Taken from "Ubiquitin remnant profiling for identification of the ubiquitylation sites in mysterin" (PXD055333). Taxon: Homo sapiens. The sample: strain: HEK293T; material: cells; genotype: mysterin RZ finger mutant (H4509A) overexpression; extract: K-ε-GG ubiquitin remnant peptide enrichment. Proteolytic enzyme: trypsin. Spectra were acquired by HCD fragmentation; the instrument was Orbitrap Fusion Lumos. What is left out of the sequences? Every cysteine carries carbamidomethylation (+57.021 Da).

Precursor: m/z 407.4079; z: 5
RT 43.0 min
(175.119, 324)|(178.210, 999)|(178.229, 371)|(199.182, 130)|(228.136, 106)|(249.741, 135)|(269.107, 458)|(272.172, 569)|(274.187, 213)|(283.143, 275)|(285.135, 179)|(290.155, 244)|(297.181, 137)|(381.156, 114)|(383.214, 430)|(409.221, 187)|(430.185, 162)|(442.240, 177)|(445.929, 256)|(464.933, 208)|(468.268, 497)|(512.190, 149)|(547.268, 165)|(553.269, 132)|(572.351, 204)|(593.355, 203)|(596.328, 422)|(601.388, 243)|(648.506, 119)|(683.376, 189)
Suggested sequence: MHQDEGLRDLK[GG]QGHVR, probability 0.99
Monoisotopic mass: 2032.0021 Da
Mass error: +0.5 ppm
Bonds covered: 8 of 15
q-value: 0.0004
Organism: Homo sapiens
What each peak is:
(175.119, 324) y1|(178.210, 999) ?|(178.229, 371) ?|(199.182, 130) ?|(228.136, 106) ?|(249.741, 135) ?|(269.107, 458) b2|(272.172, 569) ?|(274.187, 213) y2|(283.143, 275) ?|(285.135, 179) ?|(290.155, 244) y5-NH3^2|(297.181, 137) ?|(381.156, 114) ?|(383.214, 430) ?|(409.221, 187) ?|(430.185, 162) ?|(442.240, 177) internal GLRD|(445.929, 256) y10^3|(464.933, 208) y11^3|(468.268, 497) y4|(512.190, 149) b4|(547.268, 165) ?|(553.269, 132) ?|(572.351, 204) ?|(593.355, 203) ?|(596.328, 422) y5|(601.388, 243) ?|(648.506, 119) ?|(683.376, 189) ?